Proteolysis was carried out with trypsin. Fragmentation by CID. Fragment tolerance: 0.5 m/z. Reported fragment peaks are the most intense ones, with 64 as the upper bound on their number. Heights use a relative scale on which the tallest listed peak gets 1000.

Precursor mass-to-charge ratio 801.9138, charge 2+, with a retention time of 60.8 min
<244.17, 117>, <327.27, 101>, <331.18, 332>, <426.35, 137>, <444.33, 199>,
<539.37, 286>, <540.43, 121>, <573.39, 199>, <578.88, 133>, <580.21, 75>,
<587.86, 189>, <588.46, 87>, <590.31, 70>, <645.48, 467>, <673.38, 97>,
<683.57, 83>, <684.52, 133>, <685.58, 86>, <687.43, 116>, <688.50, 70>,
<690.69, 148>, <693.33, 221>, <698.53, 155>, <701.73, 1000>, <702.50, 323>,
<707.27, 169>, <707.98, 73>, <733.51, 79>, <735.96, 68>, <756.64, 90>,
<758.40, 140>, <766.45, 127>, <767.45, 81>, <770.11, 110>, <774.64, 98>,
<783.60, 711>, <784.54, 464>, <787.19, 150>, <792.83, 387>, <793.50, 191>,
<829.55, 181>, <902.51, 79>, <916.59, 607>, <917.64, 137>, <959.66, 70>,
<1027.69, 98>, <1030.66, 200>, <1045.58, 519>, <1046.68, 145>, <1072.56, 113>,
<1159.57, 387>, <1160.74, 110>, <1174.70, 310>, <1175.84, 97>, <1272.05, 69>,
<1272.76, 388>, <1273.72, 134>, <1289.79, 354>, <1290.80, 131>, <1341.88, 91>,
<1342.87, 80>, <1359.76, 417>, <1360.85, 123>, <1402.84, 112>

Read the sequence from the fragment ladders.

A neutral mass of 1601.813 Da follows from the precursor at m/z 801.9138 with charge 2+.

The y ions, taken from the C-terminus, build up from water plus a proton (19.018):
y2 244.17: +225.15 = a gap (could be K/Q + P, in either order)
y3 331.18: +87.01 = S
y4 444.33: +113.15 = L/I
y5 573.39: +129.06 = E
y7 829.55: +256.16 = a mass that would fit K/Q + K/Q
y8 916.59: +87.04 = S
y9 1045.58: +128.99 = E
y10 1174.70: +129.12 = E
y11 1289.79: +115.09 = D
y12 1402.84: +113.05 = L/I
From the last y ion to the intact peptide (MH+): 199.98 = a gap (could be A + E, or L/I + S, or T + V, in either order)

b series, read from the N-terminus, starting from a proton (1.007):
b? 687.43: +686.42 = residues not identified by this step
b? 902.51: +215.08 = a gap (could be K/Q + S, or N + T, in either order)
b? 1030.66: +128.15 = K/Q
b? 1159.57: +128.91 = E
b? 1272.76: +113.19 = L/I
b? 1359.76: +87.00 = S
Difference between MH+ less water and the last b ion: 225.05 = a gap (could be K/Q + P, in either order)

Across the two ladders, b 902.51 to the complement of y 829.55: 128.23 = K/Q

That gives [199.98 Da]LDEES(K/Q)(K/Q)ELS[225.15 Da]; these steps do not settle the rest. L = Leu or Ile.

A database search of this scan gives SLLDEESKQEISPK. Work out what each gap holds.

The gap of 199.98 is SL, calculated 200.116.
The gap of 225.15 is PK, calculated 225.148.
Its calculated mass is 1601.815 Da, and the precursor gives 1601.813.

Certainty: 99%
Assignments: [(244.17, "y2"), (331.18, "y3"), (426.35, "y4-H2O"), (444.33, "y4"), (573.39, "y5"), (578.88, "y10-H2O 2+"), (580.21, "b10 2+"), (587.86, "y10 2+"), (645.48, "y11 2+"), (684.52, "y6-NH3"), (687.43, "b6"), (758.40, "y13 2+"), (792.83, "precursor-H2O 2+"), (829.55, "y7"), (902.51, "b8"), (916.59, "y8"), (917.64, "y8 isotope"), (1027.69, "y9-H2O"), (1030.66, "b9"), (1045.58, "y9"), (1046.68, "y9 isotope"), (1159.57, "b10"), (1160.74, "b10 isotope"), (1174.70, "y10"), (1175.84, "y10 isotope"), (1272.76, "b11"), (1273.72, "b11 isotope"), (1289.79, "y11"), (1290.80, "y11 isotope"), (1359.76, "b12"), (1360.85, "b12 isotope"), (1402.84, "y12")]